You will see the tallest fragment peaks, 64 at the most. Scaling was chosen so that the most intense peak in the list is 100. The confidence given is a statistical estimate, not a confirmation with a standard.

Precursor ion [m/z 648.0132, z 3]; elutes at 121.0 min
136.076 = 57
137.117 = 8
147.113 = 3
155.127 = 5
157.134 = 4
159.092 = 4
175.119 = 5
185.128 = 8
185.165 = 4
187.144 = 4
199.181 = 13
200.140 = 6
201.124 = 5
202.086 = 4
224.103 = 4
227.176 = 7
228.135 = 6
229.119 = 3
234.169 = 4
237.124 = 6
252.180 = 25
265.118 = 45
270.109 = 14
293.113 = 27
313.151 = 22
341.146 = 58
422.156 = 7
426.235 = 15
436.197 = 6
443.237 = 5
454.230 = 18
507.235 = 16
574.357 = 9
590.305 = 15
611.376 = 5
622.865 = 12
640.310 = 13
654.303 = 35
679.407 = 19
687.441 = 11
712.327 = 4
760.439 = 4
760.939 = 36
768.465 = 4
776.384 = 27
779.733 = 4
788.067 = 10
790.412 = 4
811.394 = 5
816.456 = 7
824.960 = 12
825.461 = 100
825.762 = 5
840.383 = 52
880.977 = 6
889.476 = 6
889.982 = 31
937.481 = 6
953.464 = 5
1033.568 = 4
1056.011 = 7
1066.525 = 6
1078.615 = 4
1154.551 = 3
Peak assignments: 136.076 (imm Y), 185.128 (y1), 199.181 (internal LL-28), 227.176 (internal LL), 265.118 (a2), 293.113 (b2), 422.156 (b3), 611.376 (y5), 622.865 (y10^2+), 679.407 (y11^2+), 760.939 (y12^2+), 816.456 (y13-18^2+), 825.461 (y13^2+), 880.977 (y14-18^2+), 889.982 (y14^2+), 1078.615 (y9)
Peptide: YEEYIR(+10.01)PQLEALLER(+10.01)
Assignment confidence: secure
PTMs: a heavy SILAC label on R6 and a heavy SILAC label on R15
Monoisotopic mass: 1941.0111 Da
Explained intensity: 43%
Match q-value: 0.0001
From protein: Something about silencing protein 10 (Sas10, Q9I7W5)
Residues: 275-289
Observed mass: 1941.018 Da
Stretches of unproven order: P7-E10, A11-E14

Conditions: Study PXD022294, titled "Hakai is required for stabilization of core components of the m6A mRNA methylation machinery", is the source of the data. The origin of the sample is Drosophila melanogaster. The peptides come from proteins digested with trypsin. Spectra from Q Exactive Plus, fragmentation method HCD.